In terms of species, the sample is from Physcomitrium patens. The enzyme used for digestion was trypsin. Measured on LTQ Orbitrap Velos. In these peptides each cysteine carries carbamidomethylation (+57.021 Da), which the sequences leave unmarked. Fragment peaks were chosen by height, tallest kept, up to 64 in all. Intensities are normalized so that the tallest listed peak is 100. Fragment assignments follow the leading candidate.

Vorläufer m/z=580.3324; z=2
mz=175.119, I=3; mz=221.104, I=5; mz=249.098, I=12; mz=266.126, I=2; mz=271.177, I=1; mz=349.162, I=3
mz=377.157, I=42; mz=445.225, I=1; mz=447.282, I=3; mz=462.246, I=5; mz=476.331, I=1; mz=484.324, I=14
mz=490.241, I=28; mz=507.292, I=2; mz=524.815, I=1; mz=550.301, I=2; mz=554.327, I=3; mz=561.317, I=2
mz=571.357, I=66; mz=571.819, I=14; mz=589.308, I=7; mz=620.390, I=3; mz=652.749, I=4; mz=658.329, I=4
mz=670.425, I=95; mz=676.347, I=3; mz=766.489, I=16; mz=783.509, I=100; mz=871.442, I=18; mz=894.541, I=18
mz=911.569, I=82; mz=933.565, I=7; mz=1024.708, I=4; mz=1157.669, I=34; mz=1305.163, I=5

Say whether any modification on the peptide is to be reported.
Yes, the peptide bears cyclisation to pyroglutamate on the N-terminus.

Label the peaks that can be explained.
y1: 175.119
y4: 484.324
y5: 571.357
y6: 670.425
y7: 783.509
y8: 911.569
y9++: 524.815
b2: 249.098
b3: 377.157
b4: 490.241
b5: 589.308
b6: 676.347
y2-NH3: 271.177
y5-NH3: 554.327
y7-NH3: 766.489
y8-NH3: 894.541
y8-H2O++: 447.282
b6-H2O: 658.329
a2: 221.104
a3: 349.162
a4: 462.246
a5: 561.317
prec-NH3++: 571.819
int(HQ): 266.126

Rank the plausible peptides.
(-17.03)-QHQLVSPVLR
ID confidence: 99%

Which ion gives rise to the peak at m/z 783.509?
Assignment for m/z 783.509: y7, i.e. the last 7 residues (LVSPVLR), charge 1+.

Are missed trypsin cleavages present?
No site was missed.

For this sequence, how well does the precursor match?
Since the calculated m/z is 580.3327, the error works out to -0.6 ppm.